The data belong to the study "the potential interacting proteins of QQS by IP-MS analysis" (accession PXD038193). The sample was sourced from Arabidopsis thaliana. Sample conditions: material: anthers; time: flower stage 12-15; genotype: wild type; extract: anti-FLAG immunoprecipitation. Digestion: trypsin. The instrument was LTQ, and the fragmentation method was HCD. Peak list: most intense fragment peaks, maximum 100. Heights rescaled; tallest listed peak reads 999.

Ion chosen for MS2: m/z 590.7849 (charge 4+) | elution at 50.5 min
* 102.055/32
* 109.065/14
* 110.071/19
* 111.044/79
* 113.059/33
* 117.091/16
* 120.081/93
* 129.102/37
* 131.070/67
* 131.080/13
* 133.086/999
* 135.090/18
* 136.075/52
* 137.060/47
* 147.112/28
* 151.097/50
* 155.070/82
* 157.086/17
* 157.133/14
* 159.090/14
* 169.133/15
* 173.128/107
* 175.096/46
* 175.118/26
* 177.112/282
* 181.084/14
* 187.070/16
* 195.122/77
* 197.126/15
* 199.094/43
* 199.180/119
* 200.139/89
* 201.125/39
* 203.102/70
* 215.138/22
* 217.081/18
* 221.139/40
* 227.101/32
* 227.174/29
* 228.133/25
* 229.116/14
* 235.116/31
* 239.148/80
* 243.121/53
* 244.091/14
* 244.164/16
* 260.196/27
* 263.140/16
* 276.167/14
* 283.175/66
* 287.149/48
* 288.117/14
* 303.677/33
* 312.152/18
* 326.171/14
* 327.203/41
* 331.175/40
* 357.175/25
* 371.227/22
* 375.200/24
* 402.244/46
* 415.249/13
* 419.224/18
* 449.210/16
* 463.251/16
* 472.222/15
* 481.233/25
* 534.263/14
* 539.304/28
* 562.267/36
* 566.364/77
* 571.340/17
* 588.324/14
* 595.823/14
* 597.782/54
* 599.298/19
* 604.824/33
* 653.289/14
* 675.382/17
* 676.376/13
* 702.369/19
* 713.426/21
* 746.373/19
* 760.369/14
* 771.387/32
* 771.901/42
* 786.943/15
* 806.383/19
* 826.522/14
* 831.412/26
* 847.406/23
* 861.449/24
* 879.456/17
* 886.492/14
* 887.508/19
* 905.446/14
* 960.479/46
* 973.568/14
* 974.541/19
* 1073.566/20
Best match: ELSHLLADASEAYEEYHGAVR
Assignment confidence: 0.90
Alternative assignments: none
Mass error: +1.0 ppm
Explained intensity: 11%
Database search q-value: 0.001
Marked peaks: 102.06 = a1, 110.07 = immonium H, 136.08 = immonium Y, 175.12 = y1, 215.14 = a2, 312.15 = b3-H2O, 402.24 = y4, 449.21 = b4-H2O, 472.22 = y8-NH3 2+, 539.30 = y5, 562.27 = y9 2+, 597.78 = y10 2+, 653.29 = y11-H2O 2+, 675.38 = b6-H2O, 702.37 = y6, 831.41 = y7, 861.45 = b8-H2O, 879.46 = b8